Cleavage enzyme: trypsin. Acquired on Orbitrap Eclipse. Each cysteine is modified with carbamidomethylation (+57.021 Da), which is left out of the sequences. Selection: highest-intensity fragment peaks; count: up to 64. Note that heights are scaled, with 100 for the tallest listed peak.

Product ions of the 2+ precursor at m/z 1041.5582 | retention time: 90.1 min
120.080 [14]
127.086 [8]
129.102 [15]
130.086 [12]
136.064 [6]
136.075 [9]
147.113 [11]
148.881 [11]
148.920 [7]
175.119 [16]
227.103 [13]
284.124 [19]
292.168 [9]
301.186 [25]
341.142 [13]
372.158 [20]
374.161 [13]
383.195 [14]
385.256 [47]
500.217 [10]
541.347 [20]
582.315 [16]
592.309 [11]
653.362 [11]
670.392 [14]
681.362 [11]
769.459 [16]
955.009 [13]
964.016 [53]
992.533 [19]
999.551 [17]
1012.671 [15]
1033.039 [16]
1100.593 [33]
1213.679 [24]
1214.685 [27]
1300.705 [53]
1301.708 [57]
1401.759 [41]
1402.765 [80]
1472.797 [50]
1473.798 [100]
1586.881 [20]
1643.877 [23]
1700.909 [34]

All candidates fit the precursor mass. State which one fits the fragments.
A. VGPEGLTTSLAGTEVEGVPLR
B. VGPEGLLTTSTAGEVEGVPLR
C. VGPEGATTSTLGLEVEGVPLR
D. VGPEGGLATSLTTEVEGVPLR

The answer is VGPEGGLATSLTTEVEGVPLR, option D.

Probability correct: 0.99
Assignments: 1301.708 y12+ M+1, 1300.705 y12+, 1472.797 y14+, 385.256 y3+, 1401.759 y13+, 1100.593 y10+, 1214.685 y11+ M+1, 1213.679 y11+, 541.347 y5+, 284.124 int GPE, 999.551 y9+, 175.119 y1+, 769.459 y7+, 1033.039 prec-NH3++, 129.102 a2+, 383.195 b4+, 670.392 y6+, 955.009 y19-NH3++, 653.362 y6-NH3+, 592.309 b7-H2O+, 681.362 b8+